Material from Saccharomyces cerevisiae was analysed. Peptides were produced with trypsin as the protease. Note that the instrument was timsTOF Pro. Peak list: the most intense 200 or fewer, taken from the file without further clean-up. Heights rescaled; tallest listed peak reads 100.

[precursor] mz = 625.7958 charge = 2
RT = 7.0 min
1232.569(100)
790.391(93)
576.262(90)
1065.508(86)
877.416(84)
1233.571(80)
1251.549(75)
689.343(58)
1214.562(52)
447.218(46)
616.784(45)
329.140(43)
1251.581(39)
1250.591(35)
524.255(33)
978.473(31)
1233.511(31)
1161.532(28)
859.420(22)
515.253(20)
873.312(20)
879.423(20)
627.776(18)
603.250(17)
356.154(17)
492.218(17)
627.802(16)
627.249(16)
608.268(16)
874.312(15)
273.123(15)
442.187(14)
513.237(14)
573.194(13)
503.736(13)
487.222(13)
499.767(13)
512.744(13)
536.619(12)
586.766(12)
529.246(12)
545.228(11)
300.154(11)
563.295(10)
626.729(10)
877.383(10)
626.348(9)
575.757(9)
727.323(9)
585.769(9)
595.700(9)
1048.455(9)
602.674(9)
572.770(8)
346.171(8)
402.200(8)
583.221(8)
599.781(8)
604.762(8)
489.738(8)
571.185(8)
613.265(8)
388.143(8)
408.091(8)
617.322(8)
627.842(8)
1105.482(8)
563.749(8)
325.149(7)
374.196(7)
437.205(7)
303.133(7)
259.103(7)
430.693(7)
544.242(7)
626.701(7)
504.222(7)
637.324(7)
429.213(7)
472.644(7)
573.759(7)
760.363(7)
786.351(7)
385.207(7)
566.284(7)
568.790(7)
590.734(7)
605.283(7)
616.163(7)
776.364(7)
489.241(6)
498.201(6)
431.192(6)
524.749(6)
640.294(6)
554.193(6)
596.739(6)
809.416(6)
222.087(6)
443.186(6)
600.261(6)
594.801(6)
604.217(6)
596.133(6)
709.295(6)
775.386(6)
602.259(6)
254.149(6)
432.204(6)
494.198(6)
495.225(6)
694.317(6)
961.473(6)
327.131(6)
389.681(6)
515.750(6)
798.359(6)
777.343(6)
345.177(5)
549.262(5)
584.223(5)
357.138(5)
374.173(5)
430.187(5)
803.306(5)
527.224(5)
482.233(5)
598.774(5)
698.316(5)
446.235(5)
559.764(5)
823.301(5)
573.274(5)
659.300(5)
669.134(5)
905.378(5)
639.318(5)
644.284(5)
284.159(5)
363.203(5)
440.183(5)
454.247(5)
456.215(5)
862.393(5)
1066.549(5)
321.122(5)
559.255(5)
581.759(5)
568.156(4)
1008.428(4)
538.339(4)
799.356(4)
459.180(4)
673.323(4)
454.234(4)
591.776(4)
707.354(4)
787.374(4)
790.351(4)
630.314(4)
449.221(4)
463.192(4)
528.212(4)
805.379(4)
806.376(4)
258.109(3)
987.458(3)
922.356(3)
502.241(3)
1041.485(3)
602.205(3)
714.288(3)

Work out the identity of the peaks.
[(447.22, "y4"), (576.26, "y5"), (689.34, "y6"), (345.18, "y6++"), (790.39, "y7"), (877.42, "y8"), (978.47, "y9"), (489.74, "y9++"), (1065.51, "y10"), (273.12, "b3"), (429.21, "y4-H2O"), (430.19, "y4-NH3"), (859.42, "y8-H2O"), (1048.46, "y10-NH3"), (524.26, "y10-H2O++"), (524.75, "y10-NH3++"), (1161.53, "y11-H2O"), (581.76, "y11-NH3++"), (356.15, "b4-H2O"), (357.14, "b4-NH3"), (544.24, "b6-H2O"), (545.23, "b6-NH3"), (786.35, "b8-H2O"), (616.78, "precursor-H2O++"), (300.15, "LEG internal")]

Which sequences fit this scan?
ANSTSTLEGNEK
Probability correct: 99%

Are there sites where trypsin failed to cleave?
It has none.